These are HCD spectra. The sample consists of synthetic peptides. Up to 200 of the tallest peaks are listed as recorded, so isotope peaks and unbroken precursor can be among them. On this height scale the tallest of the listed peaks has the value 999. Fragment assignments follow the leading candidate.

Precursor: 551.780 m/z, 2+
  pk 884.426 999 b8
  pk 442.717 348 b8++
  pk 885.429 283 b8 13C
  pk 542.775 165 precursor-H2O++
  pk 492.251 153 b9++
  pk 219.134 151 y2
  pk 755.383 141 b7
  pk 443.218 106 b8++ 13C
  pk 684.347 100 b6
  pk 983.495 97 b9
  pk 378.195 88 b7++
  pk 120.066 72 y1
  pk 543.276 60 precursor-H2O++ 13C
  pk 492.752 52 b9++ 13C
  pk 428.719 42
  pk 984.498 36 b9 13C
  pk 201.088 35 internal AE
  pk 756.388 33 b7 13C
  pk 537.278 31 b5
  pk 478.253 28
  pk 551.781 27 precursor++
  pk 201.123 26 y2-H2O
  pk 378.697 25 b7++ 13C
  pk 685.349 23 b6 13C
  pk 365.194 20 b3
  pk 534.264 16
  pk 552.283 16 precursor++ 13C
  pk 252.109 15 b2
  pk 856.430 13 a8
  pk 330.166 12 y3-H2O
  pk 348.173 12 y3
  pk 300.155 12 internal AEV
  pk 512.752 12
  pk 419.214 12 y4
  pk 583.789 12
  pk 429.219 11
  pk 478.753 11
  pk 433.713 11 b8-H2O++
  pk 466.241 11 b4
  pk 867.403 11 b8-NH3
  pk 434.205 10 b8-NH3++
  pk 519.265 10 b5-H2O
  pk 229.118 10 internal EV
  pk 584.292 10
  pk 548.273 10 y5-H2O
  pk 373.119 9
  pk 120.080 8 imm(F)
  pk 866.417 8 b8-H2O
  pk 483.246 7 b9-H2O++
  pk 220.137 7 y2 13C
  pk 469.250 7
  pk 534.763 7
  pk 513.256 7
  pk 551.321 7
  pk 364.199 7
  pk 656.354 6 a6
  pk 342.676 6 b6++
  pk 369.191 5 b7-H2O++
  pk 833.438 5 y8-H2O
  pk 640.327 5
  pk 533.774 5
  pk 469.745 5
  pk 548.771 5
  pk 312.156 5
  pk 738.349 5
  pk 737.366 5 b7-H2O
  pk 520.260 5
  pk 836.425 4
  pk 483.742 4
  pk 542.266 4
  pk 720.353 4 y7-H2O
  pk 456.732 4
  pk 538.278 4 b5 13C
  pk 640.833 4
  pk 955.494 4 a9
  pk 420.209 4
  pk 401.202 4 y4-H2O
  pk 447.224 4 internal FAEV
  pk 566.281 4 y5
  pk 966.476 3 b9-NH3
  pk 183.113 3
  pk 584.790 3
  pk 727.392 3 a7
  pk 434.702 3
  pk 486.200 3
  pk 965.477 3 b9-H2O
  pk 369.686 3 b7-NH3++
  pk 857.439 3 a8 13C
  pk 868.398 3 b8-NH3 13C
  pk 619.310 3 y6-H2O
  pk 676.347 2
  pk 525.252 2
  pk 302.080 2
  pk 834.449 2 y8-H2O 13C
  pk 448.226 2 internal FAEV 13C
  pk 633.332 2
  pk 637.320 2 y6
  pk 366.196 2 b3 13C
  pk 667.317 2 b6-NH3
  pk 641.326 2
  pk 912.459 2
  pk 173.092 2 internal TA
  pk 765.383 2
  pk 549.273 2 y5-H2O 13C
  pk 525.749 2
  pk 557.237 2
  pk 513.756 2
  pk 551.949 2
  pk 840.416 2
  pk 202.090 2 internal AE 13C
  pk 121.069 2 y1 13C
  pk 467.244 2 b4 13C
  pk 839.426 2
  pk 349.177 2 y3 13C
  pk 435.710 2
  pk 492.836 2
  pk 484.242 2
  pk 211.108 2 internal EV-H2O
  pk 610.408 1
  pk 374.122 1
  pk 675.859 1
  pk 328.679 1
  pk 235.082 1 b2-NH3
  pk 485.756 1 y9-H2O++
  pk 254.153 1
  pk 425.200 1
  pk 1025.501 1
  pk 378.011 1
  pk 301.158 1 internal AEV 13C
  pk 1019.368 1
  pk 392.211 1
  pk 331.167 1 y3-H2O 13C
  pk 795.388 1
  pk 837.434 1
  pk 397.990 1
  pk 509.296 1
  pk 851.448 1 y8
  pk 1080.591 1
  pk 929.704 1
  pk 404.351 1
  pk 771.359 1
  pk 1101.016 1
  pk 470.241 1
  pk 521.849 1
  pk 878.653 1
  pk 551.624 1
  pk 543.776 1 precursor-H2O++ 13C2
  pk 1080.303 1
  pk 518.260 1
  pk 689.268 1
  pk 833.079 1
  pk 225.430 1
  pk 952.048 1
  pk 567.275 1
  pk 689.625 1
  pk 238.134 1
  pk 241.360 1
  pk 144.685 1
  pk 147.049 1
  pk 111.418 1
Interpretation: NHITAFAEVT
Est. probability: 99%
Next best: none close
Modified residues: none
Elemental formula: C49H75N13O16
Calculated monoisotopic mass: 1101.5455 Da
Matched intensity: 91%
Order not fixed by the main ion series: N1-H2